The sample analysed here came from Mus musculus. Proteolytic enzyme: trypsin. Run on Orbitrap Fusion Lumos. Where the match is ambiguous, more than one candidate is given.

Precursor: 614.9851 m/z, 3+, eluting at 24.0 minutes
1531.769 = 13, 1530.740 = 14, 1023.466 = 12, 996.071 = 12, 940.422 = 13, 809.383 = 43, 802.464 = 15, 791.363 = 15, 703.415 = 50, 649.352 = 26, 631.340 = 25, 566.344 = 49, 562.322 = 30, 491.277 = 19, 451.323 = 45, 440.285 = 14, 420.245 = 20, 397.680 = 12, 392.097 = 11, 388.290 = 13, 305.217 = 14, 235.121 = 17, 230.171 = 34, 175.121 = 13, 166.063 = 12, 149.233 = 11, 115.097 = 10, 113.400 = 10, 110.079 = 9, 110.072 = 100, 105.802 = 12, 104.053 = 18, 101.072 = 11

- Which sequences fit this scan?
  [TMTpro]-DAASC[Carbamidomethyl]MTVHDK[TMTpro] [near certain]

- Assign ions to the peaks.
  y1 451.323; y2 566.344; y3 703.415; y4 802.464; b1 420.245; b2 491.277; b3 562.322; b4 649.352; b5 809.383; b6 940.422; b4-H2O 631.340; b5-H2O 791.363; b7-H2O 1023.466; imm M 104.053; imm H 110.072; cleaved tag 305.217